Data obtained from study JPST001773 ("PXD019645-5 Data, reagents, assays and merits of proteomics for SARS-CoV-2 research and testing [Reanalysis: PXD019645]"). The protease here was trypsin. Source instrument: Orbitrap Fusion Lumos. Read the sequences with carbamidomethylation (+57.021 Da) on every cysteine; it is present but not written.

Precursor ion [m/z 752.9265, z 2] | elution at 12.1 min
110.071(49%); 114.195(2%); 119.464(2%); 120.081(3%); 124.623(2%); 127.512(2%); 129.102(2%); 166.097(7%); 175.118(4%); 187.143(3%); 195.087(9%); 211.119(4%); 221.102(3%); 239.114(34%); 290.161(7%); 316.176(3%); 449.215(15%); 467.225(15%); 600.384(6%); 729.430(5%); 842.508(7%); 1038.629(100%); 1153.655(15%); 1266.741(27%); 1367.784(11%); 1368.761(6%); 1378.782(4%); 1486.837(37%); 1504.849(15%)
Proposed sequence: HTLDPVLELQLAR
Estimated confidence: 99%
Other possibilities: none close
PTMs: none | Formula: C67H113N19O20 | Theoretical neutral mass: 1503.8409 Da | Matched intensity: 78% | Bonds covered: 8 of 12 | Order not shown by the fragments: P5-V6, L9-A12
Marked peaks:
m/z 110.071: H immonium
m/z 175.118: y(1)
m/z 211.119: a(2)
m/z 221.102: b(2)-H2O
m/z 239.114: b(2)
m/z 449.215: b(4)-H2O
m/z 467.225: b(4)
m/z 600.384: y(5)
m/z 729.430: y(6)
m/z 842.508: y(7)
m/z 1038.629: y(9)
m/z 1153.655: y(10)
m/z 1266.741: y(11)
m/z 1367.784: y(12)
m/z 1504.849: p